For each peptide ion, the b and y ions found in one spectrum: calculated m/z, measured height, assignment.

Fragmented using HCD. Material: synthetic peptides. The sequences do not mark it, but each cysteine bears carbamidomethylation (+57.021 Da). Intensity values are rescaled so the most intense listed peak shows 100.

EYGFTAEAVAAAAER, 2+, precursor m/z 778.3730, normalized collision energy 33
175.12 33 y1
293.11 20 b2
304.16 5 y2
350.13 31 b3
375.20 15 y3
446.24 25 y4
497.20 4 b4
517.27 38 y5
588.31 82 y6
598.25 2 b5
669.29 3 b6
687.38 59 y7
758.42 86 y8
798.33 1 b7
887.46 83 y9
958.50 90 y10
1059.54 100 y11
1206.61 12 y12
1263.63 38 y13

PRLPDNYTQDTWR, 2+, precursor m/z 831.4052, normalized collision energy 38
175.12 54 y1
254.16 74 b2
347.19 1 b6^2
361.20 13 y2
367.25 14 b3
462.25 100 y3
577.27 8 y4
579.32 69 b5
600.79 5 b10^2
648.29 2 y10^2
693.37 11 b6
705.33 10 y5
782.88 5 y12^2
806.38 16 y6
856.43 10 b7
957.48 5 b8
969.44 11 y7
1083.49 59 y8
1085.54 5 b9
1198.51 12 y9
1200.56 50 b10
1295.57 54 y10
1301.61 5 b11
1408.65 19 y11

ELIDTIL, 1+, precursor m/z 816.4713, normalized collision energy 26
243.13 30 b2
245.19 7 y2
346.23 4 y3
356.22 20 b3
461.26 5 y4
471.24 22 b4
572.29 100 b5
574.34 6 y5
685.38 39 b6

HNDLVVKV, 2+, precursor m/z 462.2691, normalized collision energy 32
118.09 11 y1
246.18 67 y2
252.11 58 b2
345.25 12 y3
367.14 44 b3
444.32 3 y4
480.22 79 b4
557.40 4 y5
579.29 100 b5
672.43 12 y6
678.36 41 b6
806.45 1 b7

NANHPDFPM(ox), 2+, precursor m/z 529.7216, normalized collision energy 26
166.05 9 y1
186.09 4 b2
263.11 100 y2
398.67 3 b7^2
410.17 5 y3
437.19 11 b4
447.20 7 b8^2
472.70 1 y8^2
622.25 5 y5
649.27 11 b6
759.31 1 y6
796.34 98 b7
873.36 10 y7
893.39 2 b8
944.39 2 y8

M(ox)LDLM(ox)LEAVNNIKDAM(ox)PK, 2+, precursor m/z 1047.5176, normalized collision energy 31
147.11 10 y1
244.17 70 y2
261.13 65 b2
376.15 96 b3
391.20 15 y3
462.24 35 y4
489.24 44 b4
577.27 26 y5
608.82 4 y11^2
636.27 33 b5
673.34 4 y12^2
705.36 26 y6
729.88 6 y13^2
749.36 14 b6
803.40 16 y14^2
818.44 5 y7
859.94 4 y15^2
878.40 11 b7
917.46 7 y16^2
932.49 15 y8
949.44 9 b8
1046.53 47 y9
1048.51 100 b9
1145.60 25 y10
1216.64 58 y11
1345.68 36 y12
1458.76 28 y13
1605.80 9 y14
1718.88 4 y15

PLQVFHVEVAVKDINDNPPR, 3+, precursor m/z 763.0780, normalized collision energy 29
175.12 12 y1
211.14 57 b2
272.17 6 y2
339.20 94 b3
361.70 8 b6^2
369.22 34 y3
411.24 5 b7^2
438.27 37 b4
475.76 18 b8^2
483.27 83 y4
525.29 23 b9^2
534.78 34 y9^2
560.81 41 b10^2
584.31 17 y10^2
585.34 13 b5
598.29 16 y5
619.83 10 y11^2
669.36 13 y12^2
712.34 43 y6
722.40 19 b6
731.91 36 b13^2
733.88 18 y13^2
783.42 20 y14^2
821.47 15 b7
825.42 35 y7
851.95 57 y15^2
902.98 18 b16^2
925.48 80 y16^2
940.45 100 y8
950.51 19 b8
960.00 7 b17^2
975.02 63 y17^2
1039.04 60 y18^2
1049.58 14 b9
1068.54 46 y9
1095.59 28 y19^2
1120.61 32 b10
1167.61 20 y10
1219.68 23 b11
1238.65 19 y11
1337.72 7 y12
1466.76 14 y13
1565.83 8 y14

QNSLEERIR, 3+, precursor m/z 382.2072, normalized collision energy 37
175.12 80 y1
222.66 39 y3^2
243.11 1 b2
287.18 100 y4^2
288.20 35 y2
351.70 91 y5^2
408.24 31 y6^2
444.30 4 y3
451.76 57 y7^2
508.78 11 y8^2
573.35 4 y4
702.39 6 y5
815.47 1 y6

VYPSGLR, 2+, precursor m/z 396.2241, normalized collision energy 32
175.12 9 y1
263.14 3 b2
265.16 28 y5^2
345.22 9 y3
432.26 39 y4
529.31 100 y5
692.37 3 y6

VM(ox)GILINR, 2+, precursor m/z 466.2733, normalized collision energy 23
175.12 3 y1
247.11 24 b2
289.16 6 y2
304.13 6 b3
402.25 11 y3
416.74 24 y7^2
417.22 10 b4
515.33 34 y4
530.30 3 b5
628.41 6 y5
643.38 1 b6
685.44 100 y6
832.47 10 y7